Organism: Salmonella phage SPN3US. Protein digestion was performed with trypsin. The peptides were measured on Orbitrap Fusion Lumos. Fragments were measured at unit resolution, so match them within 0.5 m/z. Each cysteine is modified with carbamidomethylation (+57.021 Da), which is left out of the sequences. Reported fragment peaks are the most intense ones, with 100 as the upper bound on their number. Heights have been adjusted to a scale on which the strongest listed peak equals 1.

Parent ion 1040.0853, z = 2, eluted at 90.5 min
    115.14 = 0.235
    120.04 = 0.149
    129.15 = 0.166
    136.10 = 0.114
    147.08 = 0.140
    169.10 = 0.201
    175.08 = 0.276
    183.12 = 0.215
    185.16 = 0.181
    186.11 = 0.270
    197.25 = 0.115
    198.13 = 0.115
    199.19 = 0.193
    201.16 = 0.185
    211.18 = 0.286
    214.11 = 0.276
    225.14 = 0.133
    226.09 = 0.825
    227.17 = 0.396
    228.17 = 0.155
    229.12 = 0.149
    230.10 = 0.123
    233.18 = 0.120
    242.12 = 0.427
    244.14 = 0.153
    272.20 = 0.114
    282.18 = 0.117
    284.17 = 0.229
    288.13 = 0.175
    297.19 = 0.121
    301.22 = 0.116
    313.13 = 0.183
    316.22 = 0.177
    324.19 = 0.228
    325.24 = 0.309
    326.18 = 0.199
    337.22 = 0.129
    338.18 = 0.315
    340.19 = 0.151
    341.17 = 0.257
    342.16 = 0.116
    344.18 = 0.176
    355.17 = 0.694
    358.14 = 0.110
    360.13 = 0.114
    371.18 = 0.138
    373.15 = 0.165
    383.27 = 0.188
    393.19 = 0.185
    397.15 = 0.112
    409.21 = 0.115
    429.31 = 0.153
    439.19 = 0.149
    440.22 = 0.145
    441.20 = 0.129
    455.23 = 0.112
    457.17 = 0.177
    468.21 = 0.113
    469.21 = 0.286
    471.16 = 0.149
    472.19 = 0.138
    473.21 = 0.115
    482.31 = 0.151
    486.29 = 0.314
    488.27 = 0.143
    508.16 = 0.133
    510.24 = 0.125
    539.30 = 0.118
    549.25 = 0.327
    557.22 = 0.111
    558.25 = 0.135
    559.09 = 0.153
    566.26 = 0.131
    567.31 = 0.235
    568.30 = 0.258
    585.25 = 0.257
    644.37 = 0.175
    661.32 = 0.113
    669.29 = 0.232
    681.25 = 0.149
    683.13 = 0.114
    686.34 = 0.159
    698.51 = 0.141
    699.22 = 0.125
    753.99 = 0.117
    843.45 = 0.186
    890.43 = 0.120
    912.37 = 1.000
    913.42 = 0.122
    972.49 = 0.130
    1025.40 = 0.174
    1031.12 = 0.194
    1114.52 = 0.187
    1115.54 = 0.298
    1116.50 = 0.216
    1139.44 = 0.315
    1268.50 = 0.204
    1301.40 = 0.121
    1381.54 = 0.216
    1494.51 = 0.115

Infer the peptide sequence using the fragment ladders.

For the precursor at m/z 1040.0853 in charge state 2+, the neutral mass is 2078.156 Da.

The y ladder begins at 19.018 (water plus a proton) and is read from the C-terminus:
y1 147.08: +128.06 = K/Q
y2 244.14: +97.06 = P
y4 471.16: +227.02 = a gap that could be A + R, or K/Q + V, or L/I + N
y5 558.25: +87.09 = S
y6 686.34: +128.09 = K/Q
y8 912.37: +226.03 = a gap that could be E + P, or L/I + L/I
y9 1025.40: +113.03 = L/I
y10 1139.44: +114.04 = N
y11 1268.50: +129.06 = E
y12 1381.54: +113.04 = L/I
The gap from the last y ion to the whole peptide (MH+) is 697.62, which corresponds to residues left unassigned

The b-ion series, read from the N-terminus, with a start of 1.007 (one proton):
b2 242.12: +241.11 = a gap that could be K/Q + L/I
b3 355.17: +113.05 = L/I
b4 486.29: +131.12 = M
b5 585.25: +98.96 = V

From b 585.25, y 1381.54 and the neutral mass: 113.38 = L/I

Partial sequence: [241.11 Da]LMVLLENL[226.03 Da](K/Q)S[227.02 Da]P(K/Q). L is written for L/I.

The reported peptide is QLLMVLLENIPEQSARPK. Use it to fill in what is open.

241.11 = QL (calculated 241.143)
226.03 = PE (calculated 226.095)
227.02 = AR (calculated 227.138)
The peptide's calculated mass is 2078.156 Da.

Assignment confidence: 0.99
Labelled peaks:
m/z 147.08: y_1
m/z 214.11: a_2
m/z 225.14: b_2-NH3
m/z 226.09: y_2-H2O
m/z 242.12: b_2
m/z 244.14: y_2
m/z 337.22: b_3-H2O
m/z 338.18: b_3-NH3
m/z 355.17: b_3
m/z 468.21: b_4-H2O
m/z 469.21: b_4-NH3
m/z 471.16: y_4
m/z 486.29: b_4
m/z 557.22: a_5
m/z 558.25: y_5
m/z 567.31: b_5-H2O
m/z 568.30: b_5-NH3
m/z 585.25: b_5
m/z 669.29: y_6-NH3
m/z 681.25: b_6-NH3
m/z 686.34: y_6
m/z 912.37: y_8
m/z 913.42: y_8 M+1
m/z 1025.40: y_9
m/z 1031.12: precursor-H2O^2+
m/z 1139.44: y_10
m/z 1268.50: y_11
m/z 1381.54: y_12